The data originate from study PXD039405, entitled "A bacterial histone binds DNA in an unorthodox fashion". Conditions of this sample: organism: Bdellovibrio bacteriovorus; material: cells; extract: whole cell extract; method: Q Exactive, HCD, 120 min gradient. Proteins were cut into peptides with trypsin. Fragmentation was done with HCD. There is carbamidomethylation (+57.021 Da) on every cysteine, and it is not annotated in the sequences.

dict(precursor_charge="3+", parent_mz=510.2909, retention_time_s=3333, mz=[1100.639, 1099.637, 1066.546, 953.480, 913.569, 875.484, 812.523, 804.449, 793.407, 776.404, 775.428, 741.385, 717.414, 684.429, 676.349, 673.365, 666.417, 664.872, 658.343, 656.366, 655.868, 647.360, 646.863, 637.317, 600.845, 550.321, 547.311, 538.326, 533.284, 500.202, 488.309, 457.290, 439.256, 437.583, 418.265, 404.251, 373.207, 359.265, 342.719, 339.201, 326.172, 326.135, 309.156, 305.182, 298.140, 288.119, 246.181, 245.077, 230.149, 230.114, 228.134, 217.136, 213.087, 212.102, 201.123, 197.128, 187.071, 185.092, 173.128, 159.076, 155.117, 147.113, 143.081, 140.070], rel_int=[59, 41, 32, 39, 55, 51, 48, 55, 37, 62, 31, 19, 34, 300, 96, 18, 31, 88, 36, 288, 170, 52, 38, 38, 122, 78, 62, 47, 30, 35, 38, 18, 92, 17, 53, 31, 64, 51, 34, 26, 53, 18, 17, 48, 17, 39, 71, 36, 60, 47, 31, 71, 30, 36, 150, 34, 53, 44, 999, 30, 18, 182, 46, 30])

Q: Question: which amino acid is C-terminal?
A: K, that is, lysine.

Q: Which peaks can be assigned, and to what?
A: 147.113 = y(1), 246.181 = y(2), 359.265 = y(3), 488.309 = y(4), 684.429 = y(6), 342.719 = y(6)^2, 812.523 = y(7), 913.569 = y(8), 457.290 = y(8)^2, 1099.637 = y(10), 550.321 = y(10)^2, 600.845 = y(11)^2, 664.872 = y(12)^2, 201.123 = b(2), 666.417 = y(6)-H2O, 655.868 = y(12)-H2O^2, 656.366 = y(12)-NH3^2, 173.128 = a(2), 159.076 = internal TG, 187.071 = internal GE, 197.128 = internal PV, 212.102 = internal QT-H2O, 228.134 = internal VQ, 230.114 = internal QT, 230.149 = internal TK, 288.119 = internal TGE, 326.172 = internal PVE, 439.256 = internal PVEL, 538.326 = internal PVELV

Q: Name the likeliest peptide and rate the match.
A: TVQTGETKPVELVK
How sure: high

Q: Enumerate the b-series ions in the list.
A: b2.

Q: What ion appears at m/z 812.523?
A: m/z 812.523 is due to y(7), that is, the last 7 residues (KPVELVK), charge 1+.